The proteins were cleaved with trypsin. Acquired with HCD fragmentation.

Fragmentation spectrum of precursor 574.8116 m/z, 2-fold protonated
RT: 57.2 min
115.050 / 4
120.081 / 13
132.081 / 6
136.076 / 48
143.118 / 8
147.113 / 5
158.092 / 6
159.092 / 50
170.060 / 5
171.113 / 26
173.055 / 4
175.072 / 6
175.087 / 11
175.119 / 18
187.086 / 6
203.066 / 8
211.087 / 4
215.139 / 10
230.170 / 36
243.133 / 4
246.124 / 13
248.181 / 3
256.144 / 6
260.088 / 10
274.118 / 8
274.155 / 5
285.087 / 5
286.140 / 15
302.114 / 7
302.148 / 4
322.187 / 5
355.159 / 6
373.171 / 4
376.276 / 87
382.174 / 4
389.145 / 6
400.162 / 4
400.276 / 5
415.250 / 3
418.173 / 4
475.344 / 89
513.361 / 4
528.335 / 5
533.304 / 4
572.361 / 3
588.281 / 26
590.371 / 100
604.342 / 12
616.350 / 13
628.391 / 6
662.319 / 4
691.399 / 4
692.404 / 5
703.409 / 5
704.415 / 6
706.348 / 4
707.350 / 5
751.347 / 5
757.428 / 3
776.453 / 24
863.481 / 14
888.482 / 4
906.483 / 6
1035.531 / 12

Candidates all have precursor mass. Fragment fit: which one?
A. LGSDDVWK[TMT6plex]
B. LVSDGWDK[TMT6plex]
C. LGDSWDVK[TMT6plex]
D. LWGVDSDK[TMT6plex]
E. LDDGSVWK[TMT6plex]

C: LGDSWDVK[TMT6plex]. Matching b and y ions: 5 for A, 2 for B, 9 for C, 2 for D and 2 for E.

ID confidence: 0.99
Ion assignments: a2 = 143.118, W immonium = 159.092, b2 = 171.113, int GD = 173.055, int DS-CO = 175.072, int DS = 203.066, whole tag = 230.170, int SW-CO = 246.124, int GDS = 260.088, int SW = 274.118, b3 = 286.140, int WD = 302.114, b4-H2O = 355.159, b4 = 373.171, y1 = 376.276, int DSW = 389.145, y2 = 475.344, y3-H2O = 572.361, y3 = 590.371, y4 = 776.453, y5 = 863.481, y7 = 1035.531